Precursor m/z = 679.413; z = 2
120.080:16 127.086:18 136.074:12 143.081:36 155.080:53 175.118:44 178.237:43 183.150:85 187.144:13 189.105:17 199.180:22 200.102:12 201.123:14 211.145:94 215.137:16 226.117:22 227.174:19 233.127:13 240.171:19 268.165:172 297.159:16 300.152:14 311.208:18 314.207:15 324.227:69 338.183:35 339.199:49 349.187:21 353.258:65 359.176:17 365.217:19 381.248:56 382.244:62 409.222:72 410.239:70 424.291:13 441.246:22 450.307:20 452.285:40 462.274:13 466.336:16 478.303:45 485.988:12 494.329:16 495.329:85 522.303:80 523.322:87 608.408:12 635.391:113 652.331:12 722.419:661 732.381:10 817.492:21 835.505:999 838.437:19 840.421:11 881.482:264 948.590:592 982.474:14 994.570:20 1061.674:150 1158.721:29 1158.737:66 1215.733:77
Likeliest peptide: AAGPLLLSLLAYR [near certain, 99%]
Calculated mass: 1356.8129 Da
Intensity explained: 80%
Bond coverage: 11 of 12
Source protein: phosphatidate phosphatase (LOC113496963, A0A7E5VVL8)
Residues: 556-568
Neutral mass: 1356.811 Da
Stretches of unproven order: none
Assignments:
mz,ion
127.086,internal GP-CO
136.074,imm Y
143.081,b2+
155.080,internal GP
175.118,y1+
183.150,internal PL-CO
199.180,internal LL-CO
200.102,b3+
201.123,internal LS
211.145,internal PL
226.117,internal AGP
227.174,internal LL
268.165,internal GPL
297.159,b4+
314.207,internal LLS
324.227,internal PLL
338.183,y2+
381.248,internal GPLL
382.244,a5+
409.222,y3+
410.239,b5+
495.329,a6+
522.303,y4+
523.322,b6+
635.391,y5+
722.419,y6+
817.492,y7-H2O+
835.505,y7+
948.590,y8+
1061.674,y9+
1158.721,y10+
1215.733,y11+

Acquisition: Organisms in this study: Spodoptera frugiperda and Trichoplusia ni. Sample conditions: strain: High Five; material: cells; extract: tryptic peptides, high pH reversed-phase prefractionated; method: MaxQuant Andromeda peak list, HCD FTMS. Peptides were generated by digestion with trypsin. These are deconvoluted peaks, so an ion of higher charge, the precursor included, can appear at its 1+ m/z.